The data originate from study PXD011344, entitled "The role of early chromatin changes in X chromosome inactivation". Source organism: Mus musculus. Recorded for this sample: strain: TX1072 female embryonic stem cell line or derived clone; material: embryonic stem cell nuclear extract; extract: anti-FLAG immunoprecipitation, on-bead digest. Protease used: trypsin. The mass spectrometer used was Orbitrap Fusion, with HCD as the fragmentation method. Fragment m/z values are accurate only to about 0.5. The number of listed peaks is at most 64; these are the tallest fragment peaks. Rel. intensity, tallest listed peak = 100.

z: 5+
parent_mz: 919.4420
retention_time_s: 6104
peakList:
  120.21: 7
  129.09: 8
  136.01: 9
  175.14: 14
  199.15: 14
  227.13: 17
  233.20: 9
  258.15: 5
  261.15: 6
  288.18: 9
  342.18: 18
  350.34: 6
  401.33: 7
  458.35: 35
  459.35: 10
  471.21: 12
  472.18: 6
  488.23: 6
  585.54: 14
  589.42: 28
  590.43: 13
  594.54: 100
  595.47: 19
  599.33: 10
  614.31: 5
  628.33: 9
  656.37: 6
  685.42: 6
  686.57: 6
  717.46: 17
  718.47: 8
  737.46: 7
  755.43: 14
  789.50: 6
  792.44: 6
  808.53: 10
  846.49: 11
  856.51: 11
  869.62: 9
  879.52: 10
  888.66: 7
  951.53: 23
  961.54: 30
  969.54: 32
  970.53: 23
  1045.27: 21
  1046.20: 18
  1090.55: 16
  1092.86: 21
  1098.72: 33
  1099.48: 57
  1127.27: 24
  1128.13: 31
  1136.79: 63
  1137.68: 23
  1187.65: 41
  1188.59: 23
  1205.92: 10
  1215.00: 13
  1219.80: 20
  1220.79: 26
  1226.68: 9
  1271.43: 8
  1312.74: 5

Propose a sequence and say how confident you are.
* FLSNGHVTIPGQQDKDMFQETMEAMRIMGIPEDEQMGLLR | near certain, 98%

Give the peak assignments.
175.14 (y1), 288.18 (y2), 401.33 (y3), 458.35 (y4), 589.42 (y5), 717.46 (y6), 846.49 (y7), 961.54 (y8), 1090.55 (y9), 1187.65 (y10), 594.54 (y10^2+), 879.52 (y15^2+), 1045.27 (y18^2+), 261.15 (b2), 656.37 (b6), 755.43 (b7), 856.51 (b8), 969.54 (b9), 869.62 (b16^2+), 1098.72 (b29^3+), 737.46 (b7-18), 951.53 (b9-18), 1128.13 (b20-18^2+), 233.20 (a2), 628.33 (a6), 459.35 (y4 iso1), 590.43 (y5 iso1), 718.47 (y6 iso1), 970.53 (b9 iso1), 1188.59 (y10 iso1)

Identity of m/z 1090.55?
m/z 1090.55 = y9; the last 9 residues (EDEQMGLLR), charge 1+.